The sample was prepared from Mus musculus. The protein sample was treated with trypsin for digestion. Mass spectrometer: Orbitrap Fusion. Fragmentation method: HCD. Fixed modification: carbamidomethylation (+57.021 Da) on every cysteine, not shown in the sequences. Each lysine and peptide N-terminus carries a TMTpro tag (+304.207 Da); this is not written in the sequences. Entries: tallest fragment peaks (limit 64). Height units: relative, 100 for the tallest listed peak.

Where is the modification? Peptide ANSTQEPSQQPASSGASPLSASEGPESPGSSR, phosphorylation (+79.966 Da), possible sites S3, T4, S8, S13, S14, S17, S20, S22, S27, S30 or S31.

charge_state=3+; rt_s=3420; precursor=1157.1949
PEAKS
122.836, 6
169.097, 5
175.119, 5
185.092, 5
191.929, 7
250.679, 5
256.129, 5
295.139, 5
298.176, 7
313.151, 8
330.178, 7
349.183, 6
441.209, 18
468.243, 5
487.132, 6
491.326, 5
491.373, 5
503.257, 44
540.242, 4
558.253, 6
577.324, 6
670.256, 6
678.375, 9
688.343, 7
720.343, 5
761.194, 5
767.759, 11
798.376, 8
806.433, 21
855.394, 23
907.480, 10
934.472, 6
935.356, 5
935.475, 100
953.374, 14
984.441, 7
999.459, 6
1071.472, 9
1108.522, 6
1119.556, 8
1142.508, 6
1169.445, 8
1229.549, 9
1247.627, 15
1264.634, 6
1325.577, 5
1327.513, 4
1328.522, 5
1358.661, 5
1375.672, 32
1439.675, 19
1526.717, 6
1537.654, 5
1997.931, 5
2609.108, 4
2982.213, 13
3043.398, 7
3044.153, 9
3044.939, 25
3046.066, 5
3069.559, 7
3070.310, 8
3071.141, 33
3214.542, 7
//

Fits S27, not S30: y3 at 349.183 and y5 at 503.257. A fit to y3 at 349.183 and y5 at 503.257 is obtained with S27 and not with S31. A modification at S27 accounts for y6 at 670.256 and y9 at 953.374, whereas one at S22 does not. S27 carries the modification: ANSTQEPSQQPASSGASPLSASEGPES[+79.9663]PGSSR.

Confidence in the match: 0.99
Fragment annotation: {"169.097": "int PA", "175.119": "y1", "185.092": "int PS", "256.129": "int PAS", "295.139": "int PSQ-H2O", "298.176": "int SPL", "313.151": "int PSQ", "349.183": "y3", "441.209": "int PSQQ", "503.257": "y5", "577.324": "b3", "670.256": "y6", "678.375": "b4", "720.343": "y15-H3PO4++", "798.376": "y8-H3PO4", "806.433": "b5", "855.394": "y9-H3PO4", "907.480": "a6", "935.356": "y9-H2O", "935.475": "b6", "953.374": "y9", "984.441": "y10-H3PO4", "1071.472": "y11-H3PO4", "1119.556": "b8", "1142.508": "y12-H3PO4", "1169.445": "y11", "1229.549": "y13-H3PO4", "1247.627": "b9", "1327.513": "y13", "1328.522": "y13 isotope", "1358.661": "b10-NH3", "1375.672": "b10", "1439.675": "y15-H3PO4", "1537.654": "y15"}